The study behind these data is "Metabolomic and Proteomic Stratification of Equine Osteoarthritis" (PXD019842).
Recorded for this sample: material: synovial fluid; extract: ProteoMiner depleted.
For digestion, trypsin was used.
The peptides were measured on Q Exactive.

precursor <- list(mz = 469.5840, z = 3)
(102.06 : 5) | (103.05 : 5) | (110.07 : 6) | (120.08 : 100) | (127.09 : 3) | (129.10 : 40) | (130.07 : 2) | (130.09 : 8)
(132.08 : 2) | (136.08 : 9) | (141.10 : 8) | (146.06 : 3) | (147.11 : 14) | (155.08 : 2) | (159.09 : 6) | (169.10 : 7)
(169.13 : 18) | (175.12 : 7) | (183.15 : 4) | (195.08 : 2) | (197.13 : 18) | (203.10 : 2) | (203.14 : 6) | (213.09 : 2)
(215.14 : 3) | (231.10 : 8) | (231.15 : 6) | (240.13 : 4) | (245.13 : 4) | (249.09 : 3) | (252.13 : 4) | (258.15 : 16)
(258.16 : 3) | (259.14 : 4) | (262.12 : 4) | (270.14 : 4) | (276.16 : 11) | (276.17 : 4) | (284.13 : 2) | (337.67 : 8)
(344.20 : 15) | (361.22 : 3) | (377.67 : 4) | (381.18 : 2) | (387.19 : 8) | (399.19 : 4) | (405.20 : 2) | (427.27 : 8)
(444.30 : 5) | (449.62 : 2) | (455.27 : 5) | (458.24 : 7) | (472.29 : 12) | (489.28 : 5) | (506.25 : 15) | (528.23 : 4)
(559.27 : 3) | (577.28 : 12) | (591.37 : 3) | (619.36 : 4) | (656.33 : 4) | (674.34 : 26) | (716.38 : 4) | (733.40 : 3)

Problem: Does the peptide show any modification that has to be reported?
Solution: None to report.

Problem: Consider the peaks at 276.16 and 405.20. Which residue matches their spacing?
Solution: Peak-to-peak difference 129.04; matches glutamate (E), residue mass 129.04.

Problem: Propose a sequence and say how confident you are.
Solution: KFPVFNPATEEK
Match probability: 99%

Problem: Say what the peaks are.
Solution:
mz,ion
147.11,y1 +K
276.16,y2 +E
405.20,y3 +E
203.10,y3++
506.25,y4 +T
577.28,y5 +A
674.34,y6 +P
337.67,y6++
276.17,b2 +KF
472.29,b4 +PV
619.36,b5 +F
733.40,b6 +N
129.10,y1-H2O
130.09,y1-NH3
258.15,y2-H2O
387.19,y3-H2O
559.27,y5-H2O
656.33,y6-H2O
258.16,b2-H2O
259.14,b2-NH3
455.27,b4-NH3
716.38,b6-NH3
444.30,a4
591.37,a5
141.10,PA-CO internal
169.10,PA internal
169.13,PV-CO internal
197.13,PV internal
213.09,TE-H2O internal
231.10,TE internal
245.13,FP internal
252.13,PAT-H2O internal
262.12,FN internal
270.14,PAT internal
344.20,FPV internal
399.19,PATE internal
458.24,PVFN internal
528.23,PATEE internal
102.06,imm E
120.08,imm F

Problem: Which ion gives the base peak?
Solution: m/z 120.08 is assigned as imm F, that is, the immonium ion of phenylalanine.

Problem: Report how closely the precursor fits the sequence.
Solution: Theoretical m/z 469.5820; mass error +4.3 ppm.

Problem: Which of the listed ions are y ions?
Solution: y1, y2, y3, y4, y5 and y6.